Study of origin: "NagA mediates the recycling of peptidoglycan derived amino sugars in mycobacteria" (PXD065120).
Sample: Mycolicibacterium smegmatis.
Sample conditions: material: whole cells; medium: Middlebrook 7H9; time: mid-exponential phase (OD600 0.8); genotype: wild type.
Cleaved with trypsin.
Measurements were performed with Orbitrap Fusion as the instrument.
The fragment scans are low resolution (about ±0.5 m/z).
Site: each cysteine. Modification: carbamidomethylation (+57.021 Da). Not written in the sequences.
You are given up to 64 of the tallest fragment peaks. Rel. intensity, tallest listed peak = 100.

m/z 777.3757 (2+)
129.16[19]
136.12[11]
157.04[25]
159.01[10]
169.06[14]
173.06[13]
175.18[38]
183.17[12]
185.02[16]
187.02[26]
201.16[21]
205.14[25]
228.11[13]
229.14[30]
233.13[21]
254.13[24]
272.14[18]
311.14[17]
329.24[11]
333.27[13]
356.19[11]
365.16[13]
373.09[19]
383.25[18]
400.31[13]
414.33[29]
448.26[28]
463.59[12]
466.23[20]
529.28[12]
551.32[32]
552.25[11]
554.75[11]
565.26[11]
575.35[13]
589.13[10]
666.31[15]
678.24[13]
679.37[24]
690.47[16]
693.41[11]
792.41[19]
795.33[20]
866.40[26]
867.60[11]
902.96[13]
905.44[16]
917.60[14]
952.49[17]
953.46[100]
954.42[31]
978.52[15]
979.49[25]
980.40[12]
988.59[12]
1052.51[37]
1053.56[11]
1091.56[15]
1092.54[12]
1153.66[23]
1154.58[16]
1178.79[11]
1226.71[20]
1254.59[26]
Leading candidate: EGITTVSAEDFASAR - 0.99
Modifications: none | Calculated monoisotopic mass: 1552.7369 Da | Mass error: -0.0 ppm | Share of listed intensity explained: 45% | Observed mass: 1552.737 Da | Order not shown by the fragments: E1-G2, F11-A12, S13-A14
Identified fragments:
129.16[19] ?
136.12[11] ?
157.04[25] y1-H2O
159.01[10] a2
169.06[14] b2-H2O
173.06[13] ?
175.18[38] y1
183.17[12] ?
185.02[16] ?
187.02[26] b2
201.16[21] ?
205.14[25] ?
228.11[13] y2-H2O
229.14[30] y2-NH3
233.13[21] ?
254.13[24] ?
272.14[18] a3
311.14[17] ?
329.24[11] ?
333.27[13] y3
356.19[11] ?
365.16[13] ?
373.09[19] ?
383.25[18] b4-H2O
400.31[13] ?
414.33[29] ?
448.26[28] ?
463.59[12] ?
466.23[20] ?
529.28[12] ?
551.32[32] y5
552.25[11] y5 iso1
554.75[11] ?
565.26[11] ?
575.35[13] ?
589.13[10] ?
666.31[15] y6
678.24[13] ?
679.37[24] ?
690.47[16] ?
693.41[11] ?
792.41[19] ?
795.33[20] y7
866.40[26] y8
867.60[11] ?
902.96[13] ?
905.44[16] ?
917.60[14] ?
952.49[17] ?
953.46[100] y9
954.42[31] y9 iso1
978.52[15] ?
979.49[25] ?
980.40[12] ?
988.59[12] ?
1052.51[37] y10
1053.56[11] y10 iso1
1091.56[15] ?
1092.54[12] ?
1153.66[23] y11
1154.58[16] y11 iso1
1178.79[11] ?
1226.71[20] ?
1254.59[26] y12